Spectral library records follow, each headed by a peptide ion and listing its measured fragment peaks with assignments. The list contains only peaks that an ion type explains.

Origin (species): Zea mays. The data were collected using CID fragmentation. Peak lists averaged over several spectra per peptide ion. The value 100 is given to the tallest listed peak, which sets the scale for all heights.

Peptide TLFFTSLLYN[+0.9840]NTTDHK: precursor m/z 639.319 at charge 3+
362.202 16 b3
497.211 16 y8^2+
601.284 17 y5
653.809 22 y11^2+
704.328 36 y12^2+
715.326 24 y6
777.863 50 y13^2+
792.416 22 b7-H2O
830.352 100 y7
842.395 18 y14-H2O^2+
851.397 89 y14^2+
993.414 97 y8
1106.497 38 y9
1219.588 15 y10
Estimated confidence: 0.90
Competing matches: TLFFTSLLYNN[+0.9840]TTDHK, 0.10

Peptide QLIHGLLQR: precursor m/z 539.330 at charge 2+
338.204 6 b3-NH3
362.210 28 y6^2+
416.256 13 y3
417.254 5 y3 isotope
418.749 10 y7^2+
475.255 13 b4-NH3
529.336 24 y4
530.808 100 p-NH3^2+
532.281 15 b5-NH3
549.307 2 b5
569.325 4 y5-NH3
586.357 99 y5
645.365 12 b6-NH3
706.391 7 y6-NH3
723.416 64 y6
758.454 7 b7-NH3
836.498 18 y7
837.514 4 y7 isotope
Estimated confidence: 0.99

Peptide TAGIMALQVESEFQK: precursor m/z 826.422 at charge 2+
230.109 28 b3
275.166 6 y2
315.197 46 a4
325.180 7 b4-H2O
343.191 45 b4
422.233 22 y3
446.235 15 a5
456.220 19 b5-H2O
474.231 30 b5
517.272 20 a6
527.256 34 b6-H2O
545.267 54 b6
551.275 15 y4
630.355 17 a7
638.305 48 y5
640.338 22 b7-H2O
655.316 14 y11^2+
658.350 36 b7
711.859 7 y12^2+
740.368 13 y13^2+
749.336 7 y6-H2O
767.346 80 y6
786.407 29 b8
817.403 14 p-H2O^2+
817.906 17 p-H2O^2+ isotope
866.413 80 y7
885.475 20 b9
976.463 8 y8-H2O
977.449 21 y8-NH3
994.471 100 y8
1014.514 10 b10
1101.548 5 b11
1107.553 72 y9
1178.590 68 y10
1309.628 53 y11
Estimated confidence: 0.99